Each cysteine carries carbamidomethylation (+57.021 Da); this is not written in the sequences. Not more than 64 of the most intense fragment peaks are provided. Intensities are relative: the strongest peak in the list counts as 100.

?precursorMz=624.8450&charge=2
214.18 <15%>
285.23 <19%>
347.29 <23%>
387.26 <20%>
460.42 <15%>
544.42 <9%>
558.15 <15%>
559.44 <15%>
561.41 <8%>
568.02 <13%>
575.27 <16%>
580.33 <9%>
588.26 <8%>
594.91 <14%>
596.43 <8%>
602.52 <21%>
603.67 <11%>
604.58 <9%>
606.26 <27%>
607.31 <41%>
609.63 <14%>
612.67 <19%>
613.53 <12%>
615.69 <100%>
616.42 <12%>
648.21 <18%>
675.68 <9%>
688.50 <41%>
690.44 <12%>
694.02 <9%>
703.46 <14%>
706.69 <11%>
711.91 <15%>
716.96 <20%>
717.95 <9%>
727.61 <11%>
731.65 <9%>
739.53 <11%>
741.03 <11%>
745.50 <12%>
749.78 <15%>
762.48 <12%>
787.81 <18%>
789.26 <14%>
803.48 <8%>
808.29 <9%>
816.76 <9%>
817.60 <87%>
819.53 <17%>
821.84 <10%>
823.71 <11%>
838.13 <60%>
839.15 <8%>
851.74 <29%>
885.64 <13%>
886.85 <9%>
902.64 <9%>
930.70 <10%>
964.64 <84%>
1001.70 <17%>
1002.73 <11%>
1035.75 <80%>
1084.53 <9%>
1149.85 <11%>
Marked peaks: 347.29 y3 +TVK, 460.42 y4 +L, 559.44 y5 +V, 688.50 y6 +E, 817.60 y7 +E, 964.64 y8 +F, 1035.75 y9 +A, 214.18 b2 +VN, 285.23 b3 +A, 561.41 b5 +FE, 690.44 b6 +E, 902.64 b8 +VL, 615.69 p-H2O^2
Rank 1: VNAFEEVLTVK
Chance of being right: 99%
Runners-up: -
Modifications: none
Formula: C57H93N13O18
Precursor error: -0.6 ppm
Intensity explained: 41%
Source protein: Pyridine nucleotide-disulphide oxidoreductase (NWMN_1388, A0A0H3K8L5)
Precursor neutral mass: 1247.675 Da
Order taken from the database: V1-N2, T9-K11

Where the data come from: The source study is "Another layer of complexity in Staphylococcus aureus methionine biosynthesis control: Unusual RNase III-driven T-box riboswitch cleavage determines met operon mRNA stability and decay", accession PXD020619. Sample source (organism): Staphylococcus aureus subsp. aureus str. Newman. The digestion used trypsin. Precursor fragmentation: CID. Fragment tolerance: 0.5 m/z.